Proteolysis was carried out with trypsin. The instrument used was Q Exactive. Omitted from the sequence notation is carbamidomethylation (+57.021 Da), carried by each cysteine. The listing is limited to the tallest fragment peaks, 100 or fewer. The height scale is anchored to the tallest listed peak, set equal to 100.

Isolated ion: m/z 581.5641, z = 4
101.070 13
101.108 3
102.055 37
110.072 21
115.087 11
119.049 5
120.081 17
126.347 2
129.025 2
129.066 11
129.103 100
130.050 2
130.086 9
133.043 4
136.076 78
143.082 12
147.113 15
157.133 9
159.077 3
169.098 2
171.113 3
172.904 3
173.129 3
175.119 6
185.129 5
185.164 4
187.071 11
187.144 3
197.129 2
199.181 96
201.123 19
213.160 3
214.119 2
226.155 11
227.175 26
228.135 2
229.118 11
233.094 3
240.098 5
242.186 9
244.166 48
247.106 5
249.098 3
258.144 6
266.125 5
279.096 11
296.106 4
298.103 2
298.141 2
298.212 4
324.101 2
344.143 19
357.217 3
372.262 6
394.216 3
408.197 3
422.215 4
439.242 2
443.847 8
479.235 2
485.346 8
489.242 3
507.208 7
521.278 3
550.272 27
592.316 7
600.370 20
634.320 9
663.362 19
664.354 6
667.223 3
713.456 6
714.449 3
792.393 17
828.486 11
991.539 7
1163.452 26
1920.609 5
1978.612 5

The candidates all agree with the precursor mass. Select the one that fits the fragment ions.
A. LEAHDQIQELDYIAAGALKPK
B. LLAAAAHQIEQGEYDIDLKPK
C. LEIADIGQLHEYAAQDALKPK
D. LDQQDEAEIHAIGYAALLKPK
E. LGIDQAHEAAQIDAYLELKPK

Candidate B, LLAAAAHQIEQGEYDIDLKPK. Matched b and y fragment ions: 4 for A, 10 for B, 4 for C, 5 for D and 5 for E.

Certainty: very high, 99%
Fragment matches: 101.070 is Imm-Q, 101.108 is Imm-K, 102.055 is Imm-E, 110.072 is Imm-H, 129.103 is y1-H2O, 130.086 is y1-NH3, 136.076 is Imm-Y, 147.113 is y1, 199.181 is a2, 214.119 is AAA internal, 226.155 is y2-H2O, 227.175 is b2, 244.166 is y2, 298.212 is b3, 344.143 is DID internal, 372.262 is y3, 408.197 is AAHQ internal, 485.346 is y4, 507.208 is YDID internal, 600.370 is y5, 713.456 is y6, 828.486 is y7, 991.539 is y8